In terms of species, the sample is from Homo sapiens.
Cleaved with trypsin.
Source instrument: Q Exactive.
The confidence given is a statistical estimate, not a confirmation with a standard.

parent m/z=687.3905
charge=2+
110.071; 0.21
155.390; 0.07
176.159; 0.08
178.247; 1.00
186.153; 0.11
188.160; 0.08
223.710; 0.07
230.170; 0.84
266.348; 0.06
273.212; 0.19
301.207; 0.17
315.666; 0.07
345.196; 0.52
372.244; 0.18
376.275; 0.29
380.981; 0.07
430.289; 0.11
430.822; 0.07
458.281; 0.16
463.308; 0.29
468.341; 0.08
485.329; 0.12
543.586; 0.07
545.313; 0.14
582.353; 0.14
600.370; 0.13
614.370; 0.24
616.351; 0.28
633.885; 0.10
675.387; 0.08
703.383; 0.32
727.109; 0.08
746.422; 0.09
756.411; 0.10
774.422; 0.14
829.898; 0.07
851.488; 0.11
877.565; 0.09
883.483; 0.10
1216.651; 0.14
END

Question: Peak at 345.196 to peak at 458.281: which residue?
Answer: The gap equals 113.085 and corresponds to leucine or isoleucine (L/I), which has a residue mass of 113.084.

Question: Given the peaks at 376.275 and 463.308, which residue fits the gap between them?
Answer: Observed 87.033, residue mass 87.032, matched to serine (S).

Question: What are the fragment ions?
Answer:
- y1 +K(tmt), 376.28
- y2 +S, 463.31
- y3 +H, 600.37
- b1 +(tmt)-D, 345.20
- b2 +L, 458.28
- b3 +S, 545.31
- b4 +A, 616.35
- b5 +S, 703.38
- b6 +A, 774.42
- y3-H2O, 582.35
- b6-H2O, 756.41
- a2, 430.29
- a5, 675.39
- a6, 746.42
- imm. H, 110.07
- whole tag, 230.17

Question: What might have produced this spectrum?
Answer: (tmt)-DLSASAHSK(tmt) - high, 99%